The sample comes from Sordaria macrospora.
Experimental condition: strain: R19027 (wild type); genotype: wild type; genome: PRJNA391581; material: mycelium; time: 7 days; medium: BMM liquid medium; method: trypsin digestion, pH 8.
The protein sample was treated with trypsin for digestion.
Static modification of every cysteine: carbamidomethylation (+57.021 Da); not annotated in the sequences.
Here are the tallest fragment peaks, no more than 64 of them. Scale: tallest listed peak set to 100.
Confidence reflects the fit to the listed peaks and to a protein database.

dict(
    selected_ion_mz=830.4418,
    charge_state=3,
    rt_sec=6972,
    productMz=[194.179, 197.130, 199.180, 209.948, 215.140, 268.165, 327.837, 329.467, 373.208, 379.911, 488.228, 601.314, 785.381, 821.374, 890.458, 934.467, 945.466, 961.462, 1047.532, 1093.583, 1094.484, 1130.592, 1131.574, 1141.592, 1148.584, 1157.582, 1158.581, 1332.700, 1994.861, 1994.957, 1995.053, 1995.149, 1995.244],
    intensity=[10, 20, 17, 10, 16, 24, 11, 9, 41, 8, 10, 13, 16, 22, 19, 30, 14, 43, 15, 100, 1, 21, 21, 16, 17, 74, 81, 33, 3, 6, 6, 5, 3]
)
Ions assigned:
373.208: y3
488.228: y4
601.314: y5
961.462: y9
1157.582: y11
821.374: b7
934.467: b8
1047.532: b9
1148.584: b10
1332.700: b12
1093.583: y11-CH4SO
1130.592: b10-H2O
1131.574: b10-NH3
268.165: int. APV
1158.581: y11 M+1
Top candidate: KDFGPEFLITLAPVAAAM(ox)LDPEK
Chance of being right: 90%
Formula: C115H181N25O34S
Calculated monoisotopic mass: 2488.2923 Da
Mass error: +4.5 ppm
Backbone bonds with an ion: 9 of 22
Source protein: GH18 domain-containing protein (SMACR_12618, A0A8S8ZSP3)
Location: 157-179
Protein's organism: Sordaria macrospora
Neutral mass: 2488.304 Da
Order not fixed by the main ion series: K1-F7, L11-A12, P13-V14, A15-M18, P21-K23